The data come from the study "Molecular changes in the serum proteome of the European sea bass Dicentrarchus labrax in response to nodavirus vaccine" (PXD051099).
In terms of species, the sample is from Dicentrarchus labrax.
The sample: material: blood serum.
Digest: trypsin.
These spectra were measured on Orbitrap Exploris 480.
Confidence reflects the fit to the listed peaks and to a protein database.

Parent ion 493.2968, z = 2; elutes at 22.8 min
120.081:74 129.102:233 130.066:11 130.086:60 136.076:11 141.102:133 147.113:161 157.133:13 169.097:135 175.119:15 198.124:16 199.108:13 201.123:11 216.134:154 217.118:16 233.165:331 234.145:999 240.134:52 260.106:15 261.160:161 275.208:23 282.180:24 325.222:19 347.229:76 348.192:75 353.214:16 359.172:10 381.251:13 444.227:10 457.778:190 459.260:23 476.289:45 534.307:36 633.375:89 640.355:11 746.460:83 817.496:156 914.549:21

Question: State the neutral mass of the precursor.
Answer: First m/z − 1.00728, then × 2: 984.579 Da.

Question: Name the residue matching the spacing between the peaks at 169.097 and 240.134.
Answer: It works out to 71.037, which fits alanine (A) (residue mass 71.037).

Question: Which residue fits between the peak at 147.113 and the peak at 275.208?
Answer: Difference 128.095, in line with lysine (K) (residue mass 128.095).

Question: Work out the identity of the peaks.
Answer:
- 147.113: y1
- 275.208: y2
- 534.307: y4
- 633.375: y5
- 746.460: y6
- 817.496: y7
- 914.549: y8
- 457.778: y8^2
- 169.097: b2
- 240.134: b3
- 353.214: b4
- 129.102: y1-H2O
- 130.086: y1-NH3
- 141.102: a2
- 325.222: a4
- 282.180: internal-PAI
- 359.172: internal-VC[Carbamidomethyl]V
- 381.251: internal-PAIV
- 444.227: internal-AIVC[Carbamidomethyl]

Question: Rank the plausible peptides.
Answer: APAIVC[Carbamidomethyl]VKK
ID confidence: confident

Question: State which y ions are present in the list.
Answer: y1, y2, y4, y5, y6, y7 and y8.

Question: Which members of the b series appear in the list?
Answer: b2, b3 and b4.

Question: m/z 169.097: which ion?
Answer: That's b2 at m/z 169.097, in other words the first 2 residues (AP), charge 1+.